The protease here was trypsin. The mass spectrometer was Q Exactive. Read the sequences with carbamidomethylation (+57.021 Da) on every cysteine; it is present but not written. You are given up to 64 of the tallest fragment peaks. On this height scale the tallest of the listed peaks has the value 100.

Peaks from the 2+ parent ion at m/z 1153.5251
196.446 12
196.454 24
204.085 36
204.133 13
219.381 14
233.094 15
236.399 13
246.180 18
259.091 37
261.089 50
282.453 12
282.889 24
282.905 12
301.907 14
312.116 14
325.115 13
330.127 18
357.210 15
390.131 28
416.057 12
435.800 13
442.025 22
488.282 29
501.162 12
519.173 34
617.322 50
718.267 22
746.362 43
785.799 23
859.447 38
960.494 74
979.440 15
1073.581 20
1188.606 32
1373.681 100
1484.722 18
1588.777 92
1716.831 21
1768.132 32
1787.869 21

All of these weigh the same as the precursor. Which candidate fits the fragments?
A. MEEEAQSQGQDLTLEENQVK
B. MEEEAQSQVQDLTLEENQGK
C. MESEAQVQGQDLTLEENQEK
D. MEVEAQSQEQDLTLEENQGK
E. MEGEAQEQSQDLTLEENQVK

Answer: A

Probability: 99%
Peak labels: y12 = 1373.681, y14 = 1588.777, y8 = 960.494, b2 = 261.089, y5 = 617.322, y6 = 746.362, y7 = 859.447, internal-EE = 259.091, b4 = 519.173, y10 = 1188.606, y4 = 488.282, b3 = 390.131, b6 = 718.267, y15 = 1716.831, y16 = 1787.869, y9 = 1073.581, internal-EEA = 330.127, y13-17 = 1484.722, y2 = 246.180, y3-17 = 357.210, a2 = 233.094, internal-EEA-18 = 312.116, b4-18 = 501.162